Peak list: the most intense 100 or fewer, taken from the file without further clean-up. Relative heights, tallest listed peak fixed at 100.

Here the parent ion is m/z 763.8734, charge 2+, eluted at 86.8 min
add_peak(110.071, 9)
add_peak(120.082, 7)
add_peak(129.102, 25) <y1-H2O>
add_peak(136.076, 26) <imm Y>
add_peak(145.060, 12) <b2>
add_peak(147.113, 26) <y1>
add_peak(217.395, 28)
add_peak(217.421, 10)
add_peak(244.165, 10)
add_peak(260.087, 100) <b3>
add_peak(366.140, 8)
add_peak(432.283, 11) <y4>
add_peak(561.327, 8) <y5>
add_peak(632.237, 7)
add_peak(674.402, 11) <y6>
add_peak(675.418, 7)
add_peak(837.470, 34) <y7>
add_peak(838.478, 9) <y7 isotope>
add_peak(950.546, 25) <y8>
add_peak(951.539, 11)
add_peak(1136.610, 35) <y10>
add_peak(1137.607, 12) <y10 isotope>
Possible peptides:
1. SGDMGELYLETALK: secure, 99%
Mods: none
Chemical formula: C66H107N15O24S
Monoisotopic mass: 1525.7334 Da
Precursor mass error: -0.8 ppm
Matched intensity: 77%
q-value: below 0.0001

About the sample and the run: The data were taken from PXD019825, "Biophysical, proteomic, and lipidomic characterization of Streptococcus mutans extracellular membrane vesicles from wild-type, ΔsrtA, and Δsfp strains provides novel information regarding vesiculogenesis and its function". The sample was prepared from Streptococcus mutans serotype C. Sample details: material: cytoplasmic membrane; medium: Terleckyj defined medium; genotype: sfp deletion. Cleaved with trypsin. The data come from Q Exactive HF.